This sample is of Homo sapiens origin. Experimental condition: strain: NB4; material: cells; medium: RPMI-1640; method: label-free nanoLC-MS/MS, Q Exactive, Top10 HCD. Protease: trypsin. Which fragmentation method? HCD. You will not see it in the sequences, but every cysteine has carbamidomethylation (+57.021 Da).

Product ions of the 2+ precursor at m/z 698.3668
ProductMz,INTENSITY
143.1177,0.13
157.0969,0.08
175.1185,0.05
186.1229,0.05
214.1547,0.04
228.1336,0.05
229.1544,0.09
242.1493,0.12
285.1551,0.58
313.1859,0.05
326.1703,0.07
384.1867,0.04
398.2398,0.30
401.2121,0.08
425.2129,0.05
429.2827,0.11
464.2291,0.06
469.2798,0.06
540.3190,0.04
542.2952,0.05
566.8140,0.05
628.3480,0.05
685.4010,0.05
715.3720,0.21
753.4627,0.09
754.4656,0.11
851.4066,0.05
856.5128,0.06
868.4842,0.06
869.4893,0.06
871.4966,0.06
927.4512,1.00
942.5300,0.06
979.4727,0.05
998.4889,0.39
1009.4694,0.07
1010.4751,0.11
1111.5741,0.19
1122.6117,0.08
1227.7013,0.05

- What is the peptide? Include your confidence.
  (+43.01)-IQIAPDSGGLPER
Est. probability: 99%
Close rivals: n/a

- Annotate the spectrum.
  175.1185,y1
401.2121,y3
715.3720,y7
927.4512,y9
464.2291,y9 2+
998.4889,y10
1111.5741,y11
157.0969,b1
285.1551,b2
398.2398,b3
469.2798,b4
384.1867,y3-NH3
214.1547,int QI-CO
228.1336,int GGL
242.1493,int QI
313.1859,int QIA

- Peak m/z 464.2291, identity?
  The peak at m/z 464.2291 belongs to y9 2+, i.e. the last 9 residues (PDSGGLPER), charge 2+.

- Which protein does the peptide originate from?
  Far upstream element-binding protein 1 (FUBP1, Q96AE4), residues 134 to 146.

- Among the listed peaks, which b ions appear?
  b1, b2, b3 and b4.

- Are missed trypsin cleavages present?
  Zero.